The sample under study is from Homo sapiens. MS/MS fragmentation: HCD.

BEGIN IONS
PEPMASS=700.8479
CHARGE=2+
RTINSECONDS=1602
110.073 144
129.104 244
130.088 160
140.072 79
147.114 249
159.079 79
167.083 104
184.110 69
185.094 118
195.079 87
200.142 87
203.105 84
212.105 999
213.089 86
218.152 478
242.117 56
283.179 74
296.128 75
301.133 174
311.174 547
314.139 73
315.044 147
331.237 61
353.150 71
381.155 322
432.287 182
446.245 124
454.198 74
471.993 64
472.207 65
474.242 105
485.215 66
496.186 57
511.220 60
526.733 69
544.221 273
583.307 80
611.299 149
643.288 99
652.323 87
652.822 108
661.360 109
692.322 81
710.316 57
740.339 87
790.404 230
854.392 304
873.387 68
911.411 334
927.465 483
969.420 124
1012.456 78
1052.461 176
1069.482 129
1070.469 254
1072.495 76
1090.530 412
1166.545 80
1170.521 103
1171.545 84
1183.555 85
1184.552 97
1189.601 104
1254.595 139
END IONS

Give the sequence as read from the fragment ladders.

Given a precursor m/z of 700.8479 and a charge of 2+, the neutral mass equals 1399.681 Da.

Beginning at water plus a proton (19.018), read the y ions from the C-terminus:
y1 147.114: +128.096 = K
y2 218.152: +71.038 = A
y3 331.237: +113.085 = L/I
y4 432.287: +101.050 = T
y6 661.360: +229.073 = a gap that may be D + N (this step gives no order)
y7 790.404: +129.044 = E
y8 927.465: +137.061 = H
y9 1090.530: +163.065 = Y
y10 1189.601: +99.071 = V
Step from the final y ion to the whole peptide (MH+): 211.09 = a gap that may be N + P (this step gives no order)

b-ion ladder, read starting at the N-terminus, from a single proton (1.007):
b2 212.105: +211.098 = a gap that may be N + P (this step gives no order)
b3 311.174: +99.069 = V
b4 474.242: +163.068 = Y
b5 611.299: +137.057 = H
b6 740.339: +129.040 = E
b7 854.392: +114.053 = N
b8 969.420: +115.028 = D
b9 1070.469: +101.049 = T
b10 1183.555: +113.086 = L/I
b11 1254.595: +71.040 = A
Step from the final b ion to the whole peptide (MH+ - H2O): 128.08 = K

Together the steps give {211.098}VYHENDTLAK, with each open stretch written as its mass. L is written for L/I.

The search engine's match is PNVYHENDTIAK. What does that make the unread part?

211.098 = PN (calculated 211.096)
The peptide's calculated mass is 1399.673 Da.

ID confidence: 99%
What each peak is: y1 147.114, y2 218.152, y3 331.237, y4 432.287, y6 661.360, y7 790.404, y8 927.465, y9 1090.530, y10 1189.601, y11^2 652.323, b2 212.105, b3 311.174, b4 474.242, b5 611.299, b6 740.339, b7 854.392, b8 969.420, b8^2 485.215, b9 1070.469, b10 1183.555, b11 1254.595, y1-H2O 129.104, y1-NH3 130.088, y2-H2O 200.142, b2-NH3 195.079, b9-H2O 1052.461, b9-H2O^2 526.733, a2 184.110, a3 283.179, a4 446.245, a5 583.307, internal-YH 301.133, internal-HEN 381.155, internal-HEND 496.186, internal-YHEN 544.221, imm(H) 110.073, y11^2 M+1 652.822, b10 M+1 1184.552